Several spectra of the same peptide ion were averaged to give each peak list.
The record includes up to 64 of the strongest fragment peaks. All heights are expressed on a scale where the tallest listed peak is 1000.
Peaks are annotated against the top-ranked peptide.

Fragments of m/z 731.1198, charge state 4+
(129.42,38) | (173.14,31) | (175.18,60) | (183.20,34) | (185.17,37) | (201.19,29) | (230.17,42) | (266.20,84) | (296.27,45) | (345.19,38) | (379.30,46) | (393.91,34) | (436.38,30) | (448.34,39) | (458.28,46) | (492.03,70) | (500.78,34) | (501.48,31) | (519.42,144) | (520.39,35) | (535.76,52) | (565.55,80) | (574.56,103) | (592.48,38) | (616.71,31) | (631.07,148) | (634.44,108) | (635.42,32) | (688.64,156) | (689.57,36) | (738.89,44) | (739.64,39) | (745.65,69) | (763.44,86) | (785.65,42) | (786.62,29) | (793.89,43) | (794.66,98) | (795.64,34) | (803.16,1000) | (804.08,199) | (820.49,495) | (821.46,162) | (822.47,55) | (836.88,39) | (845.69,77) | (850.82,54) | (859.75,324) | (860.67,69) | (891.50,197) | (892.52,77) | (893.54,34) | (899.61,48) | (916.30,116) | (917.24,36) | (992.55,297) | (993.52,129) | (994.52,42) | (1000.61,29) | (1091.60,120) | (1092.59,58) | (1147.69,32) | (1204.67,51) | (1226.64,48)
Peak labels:
| m/z | ion |
|---|---|
| 175.18 | y1 |
| 448.34 | y3 |
| 519.42 | y4 |
| 634.44 | y5 |
| 763.44 | y6 |
| 820.49 | y7 |
| 891.50 | y8 |
| 992.55 | y9 |
| 1091.60 | y10 |
| 1204.67 | y11 |
| 266.20 | b3 |
| 379.30 | b4 |
| 436.38 | b5 |
| 592.48 | b7 |
| 393.91 | b9++ |
| 899.61 | b10 |
| 1000.61 | b11 |
| 1147.69 | b12 |
| 574.56 | b12++ |
| 631.07 | b13++ |
| 688.64 | b14++ |
| 745.65 | b15++ |
| 803.16 | b16++ |
| 859.75 | b17++ |
| 916.30 | b18++ |
| 520.39 | y4 M+1 |
| 635.42 | y5 M+1 |
| 821.46 | y7 M+1 |
| 892.52 | y8 M+1 |
| 993.52 | y9 M+1 |
| 1092.59 | y10 M+1 |
Candidate: GAHLGGVHGLTFLDNDILVTAGEDAC(+57.02)IR [0.99]
Mods: carbamidomethylation on C26; Formula: C126H201N37O41S; Theoretical neutral mass: 2920.4501 Da; Matched intensity: 72%; Order taken from the database: G1-H3, G6-V7, H8-G9, C26-I27

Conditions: Species: Zea mays. Spectra were acquired by HCD fragmentation. Fragments were measured at unit resolution, so match them within 0.5 m/z.